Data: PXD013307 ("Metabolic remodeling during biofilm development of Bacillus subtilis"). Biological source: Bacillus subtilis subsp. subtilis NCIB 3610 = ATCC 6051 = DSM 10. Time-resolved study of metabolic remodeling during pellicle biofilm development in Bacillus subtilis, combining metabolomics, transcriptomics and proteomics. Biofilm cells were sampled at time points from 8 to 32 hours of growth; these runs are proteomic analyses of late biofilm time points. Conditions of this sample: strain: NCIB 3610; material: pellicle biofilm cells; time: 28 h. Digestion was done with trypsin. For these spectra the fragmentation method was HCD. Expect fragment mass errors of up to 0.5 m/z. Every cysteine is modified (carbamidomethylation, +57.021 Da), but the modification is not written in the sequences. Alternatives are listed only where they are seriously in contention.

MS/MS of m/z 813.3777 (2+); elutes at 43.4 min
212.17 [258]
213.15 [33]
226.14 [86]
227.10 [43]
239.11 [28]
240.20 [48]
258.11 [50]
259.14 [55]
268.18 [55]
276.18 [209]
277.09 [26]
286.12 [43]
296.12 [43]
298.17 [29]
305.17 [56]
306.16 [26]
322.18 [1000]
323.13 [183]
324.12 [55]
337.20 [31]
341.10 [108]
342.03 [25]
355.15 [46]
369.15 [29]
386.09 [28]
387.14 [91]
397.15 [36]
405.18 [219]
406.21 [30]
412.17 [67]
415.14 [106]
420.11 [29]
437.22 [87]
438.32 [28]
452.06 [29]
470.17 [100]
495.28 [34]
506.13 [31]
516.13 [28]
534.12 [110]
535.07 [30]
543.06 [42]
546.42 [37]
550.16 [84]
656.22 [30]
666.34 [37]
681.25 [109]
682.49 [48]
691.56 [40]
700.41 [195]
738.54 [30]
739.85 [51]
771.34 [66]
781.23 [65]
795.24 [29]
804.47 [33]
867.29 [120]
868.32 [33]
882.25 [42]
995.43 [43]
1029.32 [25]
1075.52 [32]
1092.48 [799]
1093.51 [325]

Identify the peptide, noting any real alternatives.
M[Oxidation]KEEPQWMLDFR
Confidence: confident

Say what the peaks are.
258.11 b2-H2O | 259.14 b2-NH3 | 276.18 b2 | 305.17 y2-NH3 | 322.18 y2 | 387.14 b3-H2O | 405.18 b3 | 406.21 b3 13C | 420.11 y3-NH3 | 437.22 y3 | 438.32 y3 13C | 506.13 a4 | 516.13 b4-H2O | 534.12 b4 | 535.07 b4 13C | 550.16 y4 | 681.25 y5 | 867.29 y6 | 868.32 y6 13C | 995.43 y7 | 1075.52 y8-NH3 | 1092.48 y8 | 1093.51 y8 13C

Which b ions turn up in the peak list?
b2, b3 and b4.

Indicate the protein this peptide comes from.
Iron-sulfur cluster assembly protein SufB (sufB, O32162), residues 40 to 51.